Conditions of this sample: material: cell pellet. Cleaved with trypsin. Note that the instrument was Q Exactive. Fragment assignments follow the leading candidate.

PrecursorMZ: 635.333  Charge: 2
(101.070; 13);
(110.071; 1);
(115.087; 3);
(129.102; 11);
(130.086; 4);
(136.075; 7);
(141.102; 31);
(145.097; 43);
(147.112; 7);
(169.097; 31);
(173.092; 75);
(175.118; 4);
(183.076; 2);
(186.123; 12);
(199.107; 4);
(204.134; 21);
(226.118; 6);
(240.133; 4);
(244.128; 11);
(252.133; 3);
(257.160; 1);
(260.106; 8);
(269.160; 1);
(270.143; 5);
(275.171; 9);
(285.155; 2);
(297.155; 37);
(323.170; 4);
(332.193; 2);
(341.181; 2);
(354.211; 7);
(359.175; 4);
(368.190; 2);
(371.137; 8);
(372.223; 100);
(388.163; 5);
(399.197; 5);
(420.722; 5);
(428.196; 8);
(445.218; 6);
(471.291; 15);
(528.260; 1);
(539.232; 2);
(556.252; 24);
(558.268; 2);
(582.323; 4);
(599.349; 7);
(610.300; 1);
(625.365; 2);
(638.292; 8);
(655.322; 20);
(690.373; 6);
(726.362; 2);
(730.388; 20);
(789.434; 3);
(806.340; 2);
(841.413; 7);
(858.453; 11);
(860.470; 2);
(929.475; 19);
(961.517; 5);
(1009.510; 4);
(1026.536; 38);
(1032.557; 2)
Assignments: y(1)+ +K = 147.112 | y(2)+ +G = 204.134 | y(3)+ +A = 275.171 | y(4)+ +P = 372.223 | y(5)+ +V = 471.291 | y(6)+ +Q = 599.349 | y(7)+ +M = 730.388 | y(8)+ +Q = 858.453 | y(9)+ +A = 929.475 | y(10)+ +P = 1026.536 | b(2)+ +TA = 173.092 | b(3)+ +A = 244.128 | b(4)+ +P = 341.181 | y(1)-H2O+ = 129.102 | y(1)-NH3+ = 130.086 | y(2)-H2O+ = 186.123 | y(3)-H2O+ = 257.160 | y(4)-H2O+ = 354.211 | y(6)-NH3+ = 582.323 | y(8)-NH3+ = 841.413 | y(10)-NH3+ = 1009.510 | b(3)-H2O+ = 226.118 | b(4)-H2O+ = 323.170 | a(2)+ = 145.097 | int AP-CO = 141.102 | int AP = 169.097 | int AAP = 240.133 | int QM = 260.106 | int PAQ = 297.155 | int MQV = 359.175 | int APAQ = 368.190 | int QMQ = 388.163 | int PAQM = 428.196 | int PAQMQ = 556.252 | int PAQMQV = 655.322 | Q immonium = 101.070
Interpretation: TAAPAQMQVPAGK [very strong, 99%]
Modifications: none
Calculated mass: 1268.6547 Da
Bond coverage: 11 of 12
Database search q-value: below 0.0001